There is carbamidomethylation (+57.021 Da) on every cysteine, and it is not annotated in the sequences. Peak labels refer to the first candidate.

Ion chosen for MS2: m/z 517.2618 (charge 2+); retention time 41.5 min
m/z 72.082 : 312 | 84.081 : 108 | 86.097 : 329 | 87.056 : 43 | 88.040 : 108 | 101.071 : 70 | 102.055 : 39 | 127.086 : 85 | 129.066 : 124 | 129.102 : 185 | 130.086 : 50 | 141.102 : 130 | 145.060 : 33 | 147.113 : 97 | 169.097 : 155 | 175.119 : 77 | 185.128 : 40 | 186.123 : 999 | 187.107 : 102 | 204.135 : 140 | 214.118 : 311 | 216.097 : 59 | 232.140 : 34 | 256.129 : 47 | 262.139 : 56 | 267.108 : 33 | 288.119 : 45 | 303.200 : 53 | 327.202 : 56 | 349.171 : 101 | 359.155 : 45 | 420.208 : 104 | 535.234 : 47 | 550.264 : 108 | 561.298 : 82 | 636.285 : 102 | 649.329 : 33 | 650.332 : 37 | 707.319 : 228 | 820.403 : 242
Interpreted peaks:
immonium V 72.082
immonium K-NH3 84.081
immonium L/I 86.097
a1+ 87.056
immonium D 88.040
y1-H2O+ 129.102
y1-NH3+ 130.086
y1+ 147.113
internal IA 185.128
a2+ 186.123
b2+ 214.118
y2+ 262.139
internal ATD 288.119
b3+ 327.202
y3+ 349.171
internal ATDA 359.155
y4+ 420.208
y5+ 535.234
y6+ 636.285
y7+ 707.319
y8+ 820.403
ID: NVIATDASDK
Certainty: firm, 99%
Elemental formula: C42H72N12O18 | Calculated monoisotopic mass: 1032.5088 Da | Precursor mass error: +0.3 ppm | Matched intensity: 71% | Cleavages seen: 8 of 9 | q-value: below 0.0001

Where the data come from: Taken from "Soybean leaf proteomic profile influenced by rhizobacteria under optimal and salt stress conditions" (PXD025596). Source organism: Glycine max. The sample: material: leaf; setting: growth chamber, vermiculite; time: 28 days after planting. Enzymatic digestion was performed using trypsin. MS used: Q Exactive HF.